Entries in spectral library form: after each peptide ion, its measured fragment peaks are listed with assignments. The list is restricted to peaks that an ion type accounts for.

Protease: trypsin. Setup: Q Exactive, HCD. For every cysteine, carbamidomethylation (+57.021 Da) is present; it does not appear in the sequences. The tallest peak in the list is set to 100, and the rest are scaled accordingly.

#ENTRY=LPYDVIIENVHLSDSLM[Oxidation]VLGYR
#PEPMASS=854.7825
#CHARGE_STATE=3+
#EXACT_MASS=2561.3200
|ProductMz|rel_int|Ion|
|:---|:---|:---|
|183.149|35|a2|
|211.144|34|b2|
|328.186|13|internal DVI|
|357.177|11|internal IEN|
|376.150|100|internal PYD|
|378.165|15|internal YDV|
|395.203|19|y3|
|447.224|26|internal SLM[Oxidation]V|
|475.219|46|internal PYDV|
|489.234|33|b4|
|508.289|15|y4|
|560.308|18|a5|
|588.303|37|b5|
|607.356|7|y5|
|647.343|12|b11++|
|671.859|12|y12-CH4SO++|
|690.392|8|y6-CH4SO|
|703.858|17|y12++|
|704.359|19|y12++ isotope|
|753.393|7|y13++|
|754.393|11|y6|
|810.415|8|y14++|
|890.513|15|y8-CH4SO|
|899.483|13|y16-CH4SO++|
|931.476|15|y16++|
|931.980|24|y16++ isotope|
|954.506|14|y8|
|956.025|13|y17-CH4SO++|
|956.521|17|y17-CH4SO++ isotope|
|988.017|24|y17++|
|988.521|41|y17++ isotope|
|1037.551|10|y18++|
|1063.071|12|y19-CH4SO++|
|1063.565|20|y19-CH4SO++ isotope|
|1069.533|11|y9|
|1092.569|47|y10-CH4SO|
|1095.069|18|y19++|
|1095.571|38|y19++ isotope|
|1144.602|14|y20-CH4SO++|
|1156.563|47|y10|
|1176.600|15|y20++|
|1177.101|32|y20++ isotope|
|1205.655|30|y11-CH4SO|
|1269.649|28|y11|
|1342.712|26|y12-CH4SO|
|1406.711|30|y12|
Certainty: near certain

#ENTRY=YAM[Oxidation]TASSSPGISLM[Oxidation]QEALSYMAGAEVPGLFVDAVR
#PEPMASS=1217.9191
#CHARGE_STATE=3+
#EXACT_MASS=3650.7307
|ProductMz|rel_int|Ion|
|:---|:---|:---|
|251.102|3|internal SY|
|258.108|4|internal QE|
|268.164|5|internal PGI|
|276.101|3|internal M[Oxidation]Q|
|302.117|4|internal AM[Oxidation]T-H2O|
|320.127|1|internal AM[Oxidation]T|
|329.145|6|internal QEA|
|345.224|18|y3|
|382.144|6|b3|
|389.182|2|internal LM[Oxidation]Q|
|391.163|2|internal AM[Oxidation]TA|
|405.142|3|internal M[Oxidation]QE|
|415.233|2|internal PGLF|
|453.180|2|internal SYMA|
|460.251|5|y4|
|465.179|2|b4-H2O|
|476.181|4|internal M[Oxidation]QEA|
|487.276|2|y9++|
|536.216|5|b5-H2O|
|554.227|7|b5|
|559.319|4|y5|
|623.250|5|b6-H2O|
|629.329|4|internal PGLFVD|
|641.258|4|b6|
|706.386|7|y6|
|710.281|4|b7-H2O|
|728.291|2|b7|
|797.312|8|b8-H2O|
|815.321|5|b8|
|876.488|4|y8|
|973.546|100|y9|
|1064.467|3|b11-H2O|
|1065.475|3|b11-H2O isotope|
|1072.615|19|y10|
|1082.483|7|b11|
|1201.658|19|y11|
|1272.692|8|y12|
|1273.698|9|y12 isotope|
|1329.716|31|y13|
|1400.755|18|y14|
|1531.795|7|y15|
|1532.792|9|y15 isotope|
|1694.853|2|y16|
|1781.887|6|y17|
|1782.889|7|y17 isotope|
Certainty: near certain

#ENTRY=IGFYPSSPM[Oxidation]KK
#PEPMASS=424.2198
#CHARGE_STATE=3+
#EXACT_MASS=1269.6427
|ProductMz|rel_int|Ion|
|:---|:---|:---|
|120.081|33|immonium F|
|129.102|25|y1-H2O|
|130.086|8|y1-NH3|
|136.076|100|immonium Y|
|143.118|8|a2|
|147.113|13|y1|
|157.097|4|internal PS-CO|
|171.113|11|b2|
|177.102|16|internal GF-CO|
|185.092|5|internal PS|
|205.097|15|internal GF|
|245.095|4|internal PM[Oxidation]|
|275.208|4|y2|
|318.181|3|b3|
|363.711|4|y7-CH4SO++|
|368.160|4|internal GFY|
|373.190|4|internal PM[Oxidation]K|
|395.710|34|y7++|
|477.241|10|y8++|
|579.286|4|y10++|
|606.329|7|y5|
|644.307|3|internal PSSPM[Oxidation]K|
|693.360|8|y6|
|726.414|18|y7-CH4SO|
|772.402|4|y7-H2O|
|790.412|34|y7|
Certainty: very likely